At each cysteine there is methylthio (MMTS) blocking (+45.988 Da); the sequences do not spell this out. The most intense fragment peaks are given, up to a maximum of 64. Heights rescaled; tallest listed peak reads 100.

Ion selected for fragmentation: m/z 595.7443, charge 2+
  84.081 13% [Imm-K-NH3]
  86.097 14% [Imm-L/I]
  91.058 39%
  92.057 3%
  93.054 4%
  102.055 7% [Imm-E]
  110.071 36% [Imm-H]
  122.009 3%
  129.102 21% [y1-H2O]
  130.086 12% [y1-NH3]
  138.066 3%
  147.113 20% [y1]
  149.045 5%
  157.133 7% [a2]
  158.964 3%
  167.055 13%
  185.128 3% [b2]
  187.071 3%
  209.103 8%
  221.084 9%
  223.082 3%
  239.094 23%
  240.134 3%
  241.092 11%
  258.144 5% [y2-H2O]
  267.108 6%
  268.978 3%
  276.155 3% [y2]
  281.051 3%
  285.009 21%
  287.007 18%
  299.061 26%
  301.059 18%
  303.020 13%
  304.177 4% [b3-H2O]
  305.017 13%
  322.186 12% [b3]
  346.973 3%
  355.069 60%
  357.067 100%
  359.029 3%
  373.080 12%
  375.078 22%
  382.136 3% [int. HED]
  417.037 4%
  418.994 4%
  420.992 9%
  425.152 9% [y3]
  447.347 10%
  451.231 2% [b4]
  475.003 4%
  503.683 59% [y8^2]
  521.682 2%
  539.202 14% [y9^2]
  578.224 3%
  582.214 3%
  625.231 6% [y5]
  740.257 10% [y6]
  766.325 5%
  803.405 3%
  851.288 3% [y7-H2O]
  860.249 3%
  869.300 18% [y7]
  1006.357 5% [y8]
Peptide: LAHEDAECEK 0.99
Intensity explained: 36% | Backbone bonds with an ion: 8 of 9 | Protein match: ATP-binding cassette sub-family F member 2 (ABCF2, Q9UG63) | Species: Homo sapiens | Observed mass: 1189.474 Da

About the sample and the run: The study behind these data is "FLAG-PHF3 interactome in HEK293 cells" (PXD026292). The sample under study is from Homo sapiens. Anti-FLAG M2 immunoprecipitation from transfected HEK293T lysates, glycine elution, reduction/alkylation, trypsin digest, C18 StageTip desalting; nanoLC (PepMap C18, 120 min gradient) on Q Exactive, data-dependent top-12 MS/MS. Recorded for this sample: strain: HEK293T; material: cells (anti-FLAG immunoprecipitate); time: 48 h after transfection. The proteins had been digested by trypsin. Instrument: Q Exactive (fragmentation by HCD).